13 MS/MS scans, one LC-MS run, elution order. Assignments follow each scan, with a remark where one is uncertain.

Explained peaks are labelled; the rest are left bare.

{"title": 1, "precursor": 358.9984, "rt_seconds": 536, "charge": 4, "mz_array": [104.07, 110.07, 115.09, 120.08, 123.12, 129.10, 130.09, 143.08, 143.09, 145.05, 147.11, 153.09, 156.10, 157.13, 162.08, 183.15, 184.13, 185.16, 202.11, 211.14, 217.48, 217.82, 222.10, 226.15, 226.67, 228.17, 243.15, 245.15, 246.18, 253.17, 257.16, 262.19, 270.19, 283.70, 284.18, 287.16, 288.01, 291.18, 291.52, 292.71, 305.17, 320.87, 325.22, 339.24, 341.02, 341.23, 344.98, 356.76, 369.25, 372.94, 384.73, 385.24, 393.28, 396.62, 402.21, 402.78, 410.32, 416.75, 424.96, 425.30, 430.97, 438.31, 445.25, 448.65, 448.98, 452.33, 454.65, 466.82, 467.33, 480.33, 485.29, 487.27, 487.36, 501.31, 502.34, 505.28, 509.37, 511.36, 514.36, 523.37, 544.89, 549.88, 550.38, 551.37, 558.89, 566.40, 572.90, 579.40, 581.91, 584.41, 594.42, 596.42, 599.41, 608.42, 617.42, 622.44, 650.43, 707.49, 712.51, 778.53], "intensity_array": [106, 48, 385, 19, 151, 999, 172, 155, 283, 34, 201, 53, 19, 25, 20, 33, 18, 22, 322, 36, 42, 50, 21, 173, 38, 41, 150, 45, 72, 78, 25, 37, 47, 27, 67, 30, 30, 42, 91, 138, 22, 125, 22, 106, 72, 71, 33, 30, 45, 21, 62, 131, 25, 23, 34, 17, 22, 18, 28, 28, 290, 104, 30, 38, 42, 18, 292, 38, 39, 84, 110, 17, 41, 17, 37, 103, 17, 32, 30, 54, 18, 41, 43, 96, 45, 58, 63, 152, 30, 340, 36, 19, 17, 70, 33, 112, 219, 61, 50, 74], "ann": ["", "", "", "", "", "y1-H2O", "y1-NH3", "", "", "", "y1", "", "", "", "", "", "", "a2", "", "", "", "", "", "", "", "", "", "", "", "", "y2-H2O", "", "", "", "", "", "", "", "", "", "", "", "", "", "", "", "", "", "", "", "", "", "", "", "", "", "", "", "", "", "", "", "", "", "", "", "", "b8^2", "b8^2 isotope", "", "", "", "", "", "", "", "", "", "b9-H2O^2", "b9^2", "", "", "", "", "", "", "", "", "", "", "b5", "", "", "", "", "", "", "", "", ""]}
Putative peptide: LVRPKKLPLIQK (confidence 60%)

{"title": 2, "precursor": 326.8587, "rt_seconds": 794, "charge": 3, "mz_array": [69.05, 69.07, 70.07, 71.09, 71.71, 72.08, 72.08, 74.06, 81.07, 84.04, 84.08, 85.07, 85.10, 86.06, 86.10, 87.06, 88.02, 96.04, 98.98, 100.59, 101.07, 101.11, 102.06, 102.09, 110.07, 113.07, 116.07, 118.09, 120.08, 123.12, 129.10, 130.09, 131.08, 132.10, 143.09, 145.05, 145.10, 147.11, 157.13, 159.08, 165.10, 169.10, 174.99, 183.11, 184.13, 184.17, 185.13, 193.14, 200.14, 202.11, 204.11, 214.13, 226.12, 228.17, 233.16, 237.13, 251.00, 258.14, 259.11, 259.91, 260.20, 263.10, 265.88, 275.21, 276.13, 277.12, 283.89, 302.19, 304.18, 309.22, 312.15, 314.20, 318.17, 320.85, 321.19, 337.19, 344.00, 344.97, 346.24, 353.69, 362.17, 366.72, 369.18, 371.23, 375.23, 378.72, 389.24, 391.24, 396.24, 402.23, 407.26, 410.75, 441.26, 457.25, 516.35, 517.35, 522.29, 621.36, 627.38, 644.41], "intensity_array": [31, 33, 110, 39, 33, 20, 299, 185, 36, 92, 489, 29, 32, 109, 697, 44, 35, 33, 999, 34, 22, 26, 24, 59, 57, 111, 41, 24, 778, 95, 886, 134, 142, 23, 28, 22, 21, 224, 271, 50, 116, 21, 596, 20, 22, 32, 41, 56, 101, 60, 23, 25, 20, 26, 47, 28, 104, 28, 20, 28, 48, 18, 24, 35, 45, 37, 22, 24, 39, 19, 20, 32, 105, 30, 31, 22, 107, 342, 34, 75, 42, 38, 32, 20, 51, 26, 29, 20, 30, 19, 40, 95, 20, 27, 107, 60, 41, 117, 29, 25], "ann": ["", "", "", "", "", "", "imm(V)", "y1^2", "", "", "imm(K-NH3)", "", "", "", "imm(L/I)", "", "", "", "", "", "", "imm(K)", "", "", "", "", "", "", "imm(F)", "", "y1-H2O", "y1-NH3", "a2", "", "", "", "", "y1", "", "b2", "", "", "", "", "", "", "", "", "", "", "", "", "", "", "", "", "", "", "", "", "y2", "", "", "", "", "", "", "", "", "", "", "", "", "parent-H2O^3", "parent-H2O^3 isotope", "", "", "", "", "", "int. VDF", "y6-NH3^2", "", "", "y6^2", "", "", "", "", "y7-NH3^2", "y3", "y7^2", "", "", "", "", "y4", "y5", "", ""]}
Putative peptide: GTAKVDFLK (confidence 99%)
Modified residues: none
Intensity explained: 45%
Bonds covered: 7 of 8

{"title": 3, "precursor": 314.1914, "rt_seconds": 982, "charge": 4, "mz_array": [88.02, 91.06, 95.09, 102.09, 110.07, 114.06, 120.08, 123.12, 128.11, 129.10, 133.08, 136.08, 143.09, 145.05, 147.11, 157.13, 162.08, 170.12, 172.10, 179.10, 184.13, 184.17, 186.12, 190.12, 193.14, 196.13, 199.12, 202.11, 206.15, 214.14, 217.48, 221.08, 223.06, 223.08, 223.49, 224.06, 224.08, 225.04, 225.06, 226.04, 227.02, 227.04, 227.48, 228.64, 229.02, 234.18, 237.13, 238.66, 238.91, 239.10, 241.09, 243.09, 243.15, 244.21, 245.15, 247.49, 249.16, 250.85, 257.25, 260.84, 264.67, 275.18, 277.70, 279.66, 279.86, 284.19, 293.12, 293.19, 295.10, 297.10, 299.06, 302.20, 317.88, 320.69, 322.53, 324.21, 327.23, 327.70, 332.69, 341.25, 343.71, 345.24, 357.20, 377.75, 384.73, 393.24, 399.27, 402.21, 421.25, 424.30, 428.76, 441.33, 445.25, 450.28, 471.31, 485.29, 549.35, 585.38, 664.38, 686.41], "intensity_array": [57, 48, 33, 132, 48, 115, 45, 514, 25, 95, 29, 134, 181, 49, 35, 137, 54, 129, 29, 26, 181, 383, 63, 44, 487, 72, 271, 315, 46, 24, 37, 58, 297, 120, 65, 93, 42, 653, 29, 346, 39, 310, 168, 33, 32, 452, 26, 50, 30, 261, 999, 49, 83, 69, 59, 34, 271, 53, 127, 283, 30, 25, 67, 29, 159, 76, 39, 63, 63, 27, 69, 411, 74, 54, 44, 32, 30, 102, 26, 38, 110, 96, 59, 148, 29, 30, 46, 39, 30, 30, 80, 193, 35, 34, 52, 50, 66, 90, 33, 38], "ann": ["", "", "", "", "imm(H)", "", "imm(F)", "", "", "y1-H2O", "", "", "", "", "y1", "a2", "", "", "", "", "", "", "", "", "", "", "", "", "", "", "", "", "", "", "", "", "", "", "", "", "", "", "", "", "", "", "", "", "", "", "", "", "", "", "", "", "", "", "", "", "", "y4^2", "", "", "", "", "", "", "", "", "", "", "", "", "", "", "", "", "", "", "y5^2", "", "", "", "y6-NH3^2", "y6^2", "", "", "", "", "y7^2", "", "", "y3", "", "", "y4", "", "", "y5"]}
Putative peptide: AINVAVHVFRK (confidence 90%)
Modified residues: none
Intensity explained: 7%
Bonds covered: 6 of 10

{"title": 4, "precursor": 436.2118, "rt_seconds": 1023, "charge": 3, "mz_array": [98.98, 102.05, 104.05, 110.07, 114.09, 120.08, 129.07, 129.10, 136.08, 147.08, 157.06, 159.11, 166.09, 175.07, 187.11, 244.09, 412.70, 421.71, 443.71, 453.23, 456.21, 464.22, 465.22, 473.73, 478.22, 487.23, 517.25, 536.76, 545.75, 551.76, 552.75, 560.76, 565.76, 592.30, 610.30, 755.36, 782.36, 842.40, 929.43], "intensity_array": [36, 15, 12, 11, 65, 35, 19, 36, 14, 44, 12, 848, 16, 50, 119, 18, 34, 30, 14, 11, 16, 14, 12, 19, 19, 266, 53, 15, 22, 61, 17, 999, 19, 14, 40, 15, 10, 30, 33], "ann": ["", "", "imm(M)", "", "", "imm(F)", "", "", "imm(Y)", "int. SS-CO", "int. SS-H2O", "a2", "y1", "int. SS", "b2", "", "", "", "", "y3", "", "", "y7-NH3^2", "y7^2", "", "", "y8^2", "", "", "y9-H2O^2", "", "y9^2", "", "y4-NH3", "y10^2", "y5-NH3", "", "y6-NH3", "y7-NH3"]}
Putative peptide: SVSSSSYRRMF (confidence 98%)
Modified residues: none
Intensity explained: 78%
Bonds covered: 6 of 10

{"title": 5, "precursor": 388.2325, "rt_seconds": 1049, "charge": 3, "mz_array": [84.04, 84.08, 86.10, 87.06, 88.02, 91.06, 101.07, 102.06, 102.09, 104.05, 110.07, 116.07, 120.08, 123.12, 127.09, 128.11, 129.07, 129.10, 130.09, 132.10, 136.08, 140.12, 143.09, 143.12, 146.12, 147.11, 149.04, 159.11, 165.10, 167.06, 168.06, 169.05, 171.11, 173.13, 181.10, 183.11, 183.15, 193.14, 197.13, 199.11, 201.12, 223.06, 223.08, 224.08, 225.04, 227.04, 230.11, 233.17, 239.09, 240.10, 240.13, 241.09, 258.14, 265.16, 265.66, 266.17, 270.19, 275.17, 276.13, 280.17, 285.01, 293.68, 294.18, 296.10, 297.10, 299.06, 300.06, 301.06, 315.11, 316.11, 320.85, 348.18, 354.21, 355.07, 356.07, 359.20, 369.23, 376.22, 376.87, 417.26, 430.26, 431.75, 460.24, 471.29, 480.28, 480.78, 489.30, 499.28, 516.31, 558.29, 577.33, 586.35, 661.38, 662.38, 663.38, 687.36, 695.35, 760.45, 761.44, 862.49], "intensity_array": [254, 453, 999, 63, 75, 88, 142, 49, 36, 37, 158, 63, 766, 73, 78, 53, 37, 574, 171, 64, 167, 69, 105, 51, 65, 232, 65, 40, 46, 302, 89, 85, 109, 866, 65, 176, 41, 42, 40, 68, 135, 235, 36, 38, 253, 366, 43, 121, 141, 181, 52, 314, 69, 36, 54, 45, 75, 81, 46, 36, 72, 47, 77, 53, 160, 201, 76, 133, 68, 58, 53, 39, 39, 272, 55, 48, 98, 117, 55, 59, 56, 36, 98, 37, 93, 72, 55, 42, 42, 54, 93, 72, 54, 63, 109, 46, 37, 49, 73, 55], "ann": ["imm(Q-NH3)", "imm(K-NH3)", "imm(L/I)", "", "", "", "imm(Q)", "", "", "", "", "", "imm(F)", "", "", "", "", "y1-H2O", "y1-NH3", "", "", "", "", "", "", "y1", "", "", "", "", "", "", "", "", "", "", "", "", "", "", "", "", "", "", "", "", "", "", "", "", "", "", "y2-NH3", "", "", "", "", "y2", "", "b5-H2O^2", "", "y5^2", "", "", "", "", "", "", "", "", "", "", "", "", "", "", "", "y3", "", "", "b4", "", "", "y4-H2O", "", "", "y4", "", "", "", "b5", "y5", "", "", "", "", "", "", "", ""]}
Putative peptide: STKIFPLTQK (confidence 99%)
Modified residues: none
Intensity explained: 34%
Bonds covered: 6 of 9

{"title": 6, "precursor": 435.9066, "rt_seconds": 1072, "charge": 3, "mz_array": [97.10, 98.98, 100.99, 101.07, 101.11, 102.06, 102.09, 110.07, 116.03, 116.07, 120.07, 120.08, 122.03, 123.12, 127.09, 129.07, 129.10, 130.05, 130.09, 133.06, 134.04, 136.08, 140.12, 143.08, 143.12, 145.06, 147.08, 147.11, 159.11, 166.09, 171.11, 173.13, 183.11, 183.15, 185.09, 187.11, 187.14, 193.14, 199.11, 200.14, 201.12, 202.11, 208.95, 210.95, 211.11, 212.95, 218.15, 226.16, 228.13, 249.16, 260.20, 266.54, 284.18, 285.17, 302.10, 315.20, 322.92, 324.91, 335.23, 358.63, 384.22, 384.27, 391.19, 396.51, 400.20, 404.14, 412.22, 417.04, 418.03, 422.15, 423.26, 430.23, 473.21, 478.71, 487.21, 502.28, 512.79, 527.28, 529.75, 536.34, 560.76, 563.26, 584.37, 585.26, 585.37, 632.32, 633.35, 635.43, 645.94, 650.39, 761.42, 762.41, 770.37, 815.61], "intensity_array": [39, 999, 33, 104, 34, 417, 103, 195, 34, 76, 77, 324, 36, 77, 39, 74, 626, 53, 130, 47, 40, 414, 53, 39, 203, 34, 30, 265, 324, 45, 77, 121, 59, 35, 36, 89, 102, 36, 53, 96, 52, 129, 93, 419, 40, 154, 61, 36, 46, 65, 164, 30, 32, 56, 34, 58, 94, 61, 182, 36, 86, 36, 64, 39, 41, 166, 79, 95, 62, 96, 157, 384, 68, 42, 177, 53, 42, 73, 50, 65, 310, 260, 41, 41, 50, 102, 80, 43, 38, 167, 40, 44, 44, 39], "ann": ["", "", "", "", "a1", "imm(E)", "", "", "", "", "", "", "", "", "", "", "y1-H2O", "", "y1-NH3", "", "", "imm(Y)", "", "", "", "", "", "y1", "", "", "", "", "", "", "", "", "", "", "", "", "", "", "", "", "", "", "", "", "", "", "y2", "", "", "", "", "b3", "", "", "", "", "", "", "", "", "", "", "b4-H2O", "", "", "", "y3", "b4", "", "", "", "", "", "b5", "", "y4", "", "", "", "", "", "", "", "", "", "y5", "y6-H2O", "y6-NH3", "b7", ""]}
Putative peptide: KVSDPENLYLK (confidence 99%)
Modified residues: none
Intensity explained: 30%
Bonds covered: 8 of 10

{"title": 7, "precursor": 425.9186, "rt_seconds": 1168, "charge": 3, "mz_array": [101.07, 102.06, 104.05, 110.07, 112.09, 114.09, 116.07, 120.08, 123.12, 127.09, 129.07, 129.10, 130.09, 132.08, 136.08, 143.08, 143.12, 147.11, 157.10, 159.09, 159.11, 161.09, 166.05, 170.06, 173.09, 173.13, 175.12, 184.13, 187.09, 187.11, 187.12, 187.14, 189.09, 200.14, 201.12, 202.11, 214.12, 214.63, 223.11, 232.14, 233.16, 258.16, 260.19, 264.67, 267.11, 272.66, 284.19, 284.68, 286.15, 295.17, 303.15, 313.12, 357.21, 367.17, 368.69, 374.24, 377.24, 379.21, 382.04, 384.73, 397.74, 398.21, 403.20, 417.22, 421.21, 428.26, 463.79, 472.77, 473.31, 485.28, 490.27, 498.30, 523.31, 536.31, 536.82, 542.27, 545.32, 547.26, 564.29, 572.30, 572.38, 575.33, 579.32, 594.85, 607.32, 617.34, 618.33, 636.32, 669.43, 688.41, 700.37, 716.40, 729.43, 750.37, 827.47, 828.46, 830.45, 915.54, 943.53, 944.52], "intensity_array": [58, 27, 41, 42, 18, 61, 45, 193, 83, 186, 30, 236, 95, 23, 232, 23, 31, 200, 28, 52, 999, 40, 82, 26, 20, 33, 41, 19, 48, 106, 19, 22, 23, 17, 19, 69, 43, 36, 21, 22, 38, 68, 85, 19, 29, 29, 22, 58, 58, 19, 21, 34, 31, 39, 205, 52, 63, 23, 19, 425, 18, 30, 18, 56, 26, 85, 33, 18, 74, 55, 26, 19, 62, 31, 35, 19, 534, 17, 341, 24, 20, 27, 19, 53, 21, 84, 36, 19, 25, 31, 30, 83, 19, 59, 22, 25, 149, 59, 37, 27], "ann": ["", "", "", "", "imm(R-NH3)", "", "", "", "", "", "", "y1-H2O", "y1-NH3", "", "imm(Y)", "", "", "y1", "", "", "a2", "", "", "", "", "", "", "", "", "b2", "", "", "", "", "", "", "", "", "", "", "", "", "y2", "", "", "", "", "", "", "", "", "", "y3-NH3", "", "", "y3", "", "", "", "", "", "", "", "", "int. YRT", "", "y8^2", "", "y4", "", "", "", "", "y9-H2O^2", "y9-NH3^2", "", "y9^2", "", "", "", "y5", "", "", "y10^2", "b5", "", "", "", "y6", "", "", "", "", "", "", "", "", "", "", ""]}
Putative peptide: SVYRTPVVNLK (confidence 99%)
Modified residues: none
Intensity explained: 41%
Bonds covered: 9 of 10

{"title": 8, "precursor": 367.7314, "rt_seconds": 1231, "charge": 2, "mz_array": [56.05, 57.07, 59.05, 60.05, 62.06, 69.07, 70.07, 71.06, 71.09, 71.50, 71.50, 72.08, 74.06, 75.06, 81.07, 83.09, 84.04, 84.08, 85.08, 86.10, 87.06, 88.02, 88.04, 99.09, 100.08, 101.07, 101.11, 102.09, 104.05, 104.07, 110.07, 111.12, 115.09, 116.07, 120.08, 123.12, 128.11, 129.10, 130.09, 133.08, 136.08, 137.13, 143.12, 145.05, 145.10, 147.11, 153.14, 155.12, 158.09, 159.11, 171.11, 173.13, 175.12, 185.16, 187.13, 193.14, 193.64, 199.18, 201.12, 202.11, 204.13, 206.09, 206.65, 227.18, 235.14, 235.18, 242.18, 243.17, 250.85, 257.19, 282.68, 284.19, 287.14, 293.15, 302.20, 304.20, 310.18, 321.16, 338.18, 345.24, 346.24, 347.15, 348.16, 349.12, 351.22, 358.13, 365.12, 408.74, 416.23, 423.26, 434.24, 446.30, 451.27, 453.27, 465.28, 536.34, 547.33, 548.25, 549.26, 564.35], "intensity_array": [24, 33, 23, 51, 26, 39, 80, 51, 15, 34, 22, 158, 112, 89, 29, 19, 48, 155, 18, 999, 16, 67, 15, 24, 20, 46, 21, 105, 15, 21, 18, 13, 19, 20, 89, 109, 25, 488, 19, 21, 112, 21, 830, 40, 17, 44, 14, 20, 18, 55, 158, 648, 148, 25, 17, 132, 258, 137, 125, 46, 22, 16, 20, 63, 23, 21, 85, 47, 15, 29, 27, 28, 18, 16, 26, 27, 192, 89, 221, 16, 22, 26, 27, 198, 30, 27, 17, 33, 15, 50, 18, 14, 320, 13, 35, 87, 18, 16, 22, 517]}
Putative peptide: unidentified

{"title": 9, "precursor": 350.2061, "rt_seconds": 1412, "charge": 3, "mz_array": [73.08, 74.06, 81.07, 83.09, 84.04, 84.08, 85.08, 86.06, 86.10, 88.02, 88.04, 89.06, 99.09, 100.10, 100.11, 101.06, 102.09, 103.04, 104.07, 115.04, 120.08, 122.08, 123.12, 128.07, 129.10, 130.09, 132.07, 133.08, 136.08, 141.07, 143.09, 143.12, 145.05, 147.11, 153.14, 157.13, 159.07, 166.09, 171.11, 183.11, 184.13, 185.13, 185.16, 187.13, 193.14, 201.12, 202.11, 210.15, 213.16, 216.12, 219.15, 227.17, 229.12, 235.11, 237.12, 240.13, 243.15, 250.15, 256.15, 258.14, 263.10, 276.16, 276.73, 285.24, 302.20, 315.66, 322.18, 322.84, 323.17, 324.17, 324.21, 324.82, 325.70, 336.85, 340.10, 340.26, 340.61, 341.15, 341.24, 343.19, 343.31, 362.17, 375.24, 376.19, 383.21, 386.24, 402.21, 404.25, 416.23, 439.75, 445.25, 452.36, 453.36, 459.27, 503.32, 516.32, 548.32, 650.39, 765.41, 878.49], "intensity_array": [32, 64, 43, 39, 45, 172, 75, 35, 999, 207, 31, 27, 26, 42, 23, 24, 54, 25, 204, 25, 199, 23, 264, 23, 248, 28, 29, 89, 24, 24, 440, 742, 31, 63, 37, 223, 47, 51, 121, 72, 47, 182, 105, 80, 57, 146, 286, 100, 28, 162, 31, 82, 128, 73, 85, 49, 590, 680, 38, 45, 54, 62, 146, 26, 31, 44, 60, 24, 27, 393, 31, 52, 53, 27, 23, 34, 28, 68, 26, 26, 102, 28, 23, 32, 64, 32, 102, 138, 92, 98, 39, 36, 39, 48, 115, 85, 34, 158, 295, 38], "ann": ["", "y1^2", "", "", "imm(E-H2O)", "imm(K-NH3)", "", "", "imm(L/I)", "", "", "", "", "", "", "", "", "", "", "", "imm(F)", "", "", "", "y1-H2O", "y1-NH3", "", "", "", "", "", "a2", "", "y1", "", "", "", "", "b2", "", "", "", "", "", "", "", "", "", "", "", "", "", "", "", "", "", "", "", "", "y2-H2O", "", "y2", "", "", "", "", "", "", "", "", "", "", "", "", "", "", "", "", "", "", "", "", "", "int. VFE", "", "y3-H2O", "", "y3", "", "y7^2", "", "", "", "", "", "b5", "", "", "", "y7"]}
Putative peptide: LGVVFEKEK (confidence 45%)

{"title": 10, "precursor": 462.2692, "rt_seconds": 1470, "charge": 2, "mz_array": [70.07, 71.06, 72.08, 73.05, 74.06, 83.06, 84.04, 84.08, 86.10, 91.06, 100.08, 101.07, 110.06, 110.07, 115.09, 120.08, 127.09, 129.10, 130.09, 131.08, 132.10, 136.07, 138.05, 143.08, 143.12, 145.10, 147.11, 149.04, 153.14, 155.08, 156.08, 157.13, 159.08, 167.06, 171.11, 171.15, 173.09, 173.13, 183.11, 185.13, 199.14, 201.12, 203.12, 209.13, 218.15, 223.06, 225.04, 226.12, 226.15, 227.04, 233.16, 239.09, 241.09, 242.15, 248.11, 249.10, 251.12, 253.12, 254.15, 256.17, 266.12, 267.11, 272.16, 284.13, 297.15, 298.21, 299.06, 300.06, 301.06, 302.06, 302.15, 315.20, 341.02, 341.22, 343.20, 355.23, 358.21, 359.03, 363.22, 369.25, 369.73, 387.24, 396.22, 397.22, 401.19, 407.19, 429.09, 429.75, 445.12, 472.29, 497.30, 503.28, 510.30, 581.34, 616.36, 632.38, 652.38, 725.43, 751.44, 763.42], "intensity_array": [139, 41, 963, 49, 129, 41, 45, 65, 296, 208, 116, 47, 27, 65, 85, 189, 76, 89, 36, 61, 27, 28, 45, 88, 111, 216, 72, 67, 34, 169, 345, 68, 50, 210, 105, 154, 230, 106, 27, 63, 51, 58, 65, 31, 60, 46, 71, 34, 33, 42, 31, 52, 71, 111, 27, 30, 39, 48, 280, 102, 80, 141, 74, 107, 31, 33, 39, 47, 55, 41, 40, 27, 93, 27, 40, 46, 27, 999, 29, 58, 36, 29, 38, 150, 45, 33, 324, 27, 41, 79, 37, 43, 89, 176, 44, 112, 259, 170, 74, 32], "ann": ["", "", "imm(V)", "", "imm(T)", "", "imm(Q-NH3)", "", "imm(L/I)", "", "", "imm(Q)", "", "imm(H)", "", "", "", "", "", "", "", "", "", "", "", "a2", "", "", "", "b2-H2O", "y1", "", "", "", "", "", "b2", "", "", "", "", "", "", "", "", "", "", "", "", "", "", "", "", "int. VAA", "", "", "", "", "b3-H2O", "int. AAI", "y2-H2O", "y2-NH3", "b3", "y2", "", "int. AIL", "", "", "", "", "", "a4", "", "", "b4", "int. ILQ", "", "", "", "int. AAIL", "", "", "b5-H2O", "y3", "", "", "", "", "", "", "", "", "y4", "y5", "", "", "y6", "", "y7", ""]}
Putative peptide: ATVAAILQH (confidence 99%)
Modified residues: none
Intensity explained: 43%
Bonds covered: 7 of 8

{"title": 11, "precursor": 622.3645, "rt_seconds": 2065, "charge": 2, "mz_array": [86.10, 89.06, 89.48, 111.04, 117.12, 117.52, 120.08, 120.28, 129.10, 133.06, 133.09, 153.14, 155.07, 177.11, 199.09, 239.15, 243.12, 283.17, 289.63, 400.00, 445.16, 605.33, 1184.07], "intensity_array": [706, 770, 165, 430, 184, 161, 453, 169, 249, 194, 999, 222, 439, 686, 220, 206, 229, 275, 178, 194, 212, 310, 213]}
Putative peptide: no confident match

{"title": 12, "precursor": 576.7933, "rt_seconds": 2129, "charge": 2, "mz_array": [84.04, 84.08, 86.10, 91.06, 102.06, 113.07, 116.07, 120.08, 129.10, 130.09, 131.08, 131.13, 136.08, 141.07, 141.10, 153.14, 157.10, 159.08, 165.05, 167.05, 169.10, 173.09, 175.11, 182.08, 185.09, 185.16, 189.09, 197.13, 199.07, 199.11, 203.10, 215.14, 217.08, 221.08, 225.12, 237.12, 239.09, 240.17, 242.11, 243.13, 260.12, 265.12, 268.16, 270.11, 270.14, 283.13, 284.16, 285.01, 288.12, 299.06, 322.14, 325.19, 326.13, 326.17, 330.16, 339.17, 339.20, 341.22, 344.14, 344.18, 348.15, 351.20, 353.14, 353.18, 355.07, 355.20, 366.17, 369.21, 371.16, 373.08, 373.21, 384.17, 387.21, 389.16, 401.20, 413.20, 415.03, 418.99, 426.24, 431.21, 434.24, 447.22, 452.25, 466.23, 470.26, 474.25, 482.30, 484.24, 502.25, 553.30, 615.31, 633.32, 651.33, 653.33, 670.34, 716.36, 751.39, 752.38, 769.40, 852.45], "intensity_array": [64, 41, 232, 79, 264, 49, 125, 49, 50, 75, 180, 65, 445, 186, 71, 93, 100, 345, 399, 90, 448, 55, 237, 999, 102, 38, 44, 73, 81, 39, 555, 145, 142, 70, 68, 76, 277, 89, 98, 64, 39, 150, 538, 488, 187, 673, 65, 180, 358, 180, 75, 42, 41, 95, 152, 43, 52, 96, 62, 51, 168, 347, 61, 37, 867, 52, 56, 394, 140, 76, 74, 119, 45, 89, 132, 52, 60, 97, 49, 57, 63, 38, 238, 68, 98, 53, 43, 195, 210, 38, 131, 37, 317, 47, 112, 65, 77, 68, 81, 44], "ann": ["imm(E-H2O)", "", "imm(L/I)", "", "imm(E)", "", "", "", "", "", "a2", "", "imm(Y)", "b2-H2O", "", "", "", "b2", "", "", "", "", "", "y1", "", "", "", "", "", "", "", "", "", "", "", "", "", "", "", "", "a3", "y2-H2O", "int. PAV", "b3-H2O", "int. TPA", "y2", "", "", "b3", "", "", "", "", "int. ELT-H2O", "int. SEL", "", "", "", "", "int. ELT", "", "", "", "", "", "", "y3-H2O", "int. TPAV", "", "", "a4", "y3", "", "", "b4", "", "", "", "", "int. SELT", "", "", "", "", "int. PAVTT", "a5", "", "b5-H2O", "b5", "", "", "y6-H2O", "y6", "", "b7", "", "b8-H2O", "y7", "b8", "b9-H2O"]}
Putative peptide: ASELTPAVTTY (confidence 99%)
Modified residues: none
Intensity explained: 50%
Bonds covered: 8 of 10

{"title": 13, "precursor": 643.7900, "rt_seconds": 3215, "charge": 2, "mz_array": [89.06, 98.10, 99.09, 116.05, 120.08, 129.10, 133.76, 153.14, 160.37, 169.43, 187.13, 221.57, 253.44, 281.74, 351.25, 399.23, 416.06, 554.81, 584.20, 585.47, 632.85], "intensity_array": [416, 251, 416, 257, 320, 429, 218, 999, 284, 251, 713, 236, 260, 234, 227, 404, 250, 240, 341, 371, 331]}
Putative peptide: none found

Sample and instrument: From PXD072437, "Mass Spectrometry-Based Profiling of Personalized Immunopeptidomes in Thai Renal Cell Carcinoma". Organism: Homo sapiens. Tissue pulverised and lysed; HLA class I complexes immunopurified with W6/32 antibody on Protein G; peptides eluted in 10% acetic acid; offline RP-HPLC into 11 pooled fractions; nano LC-MS/MS on Q Exactive, label-free. Sample conditions: material: kidney tumour tissue; clinical group: renal cell carcinoma; extract: HLA class I immunopeptides (W6/32 immunoprecipitation); fraction: 2. Protease digestion: not performed. The mass spectrometer used for acquisition was Q Exactive HF.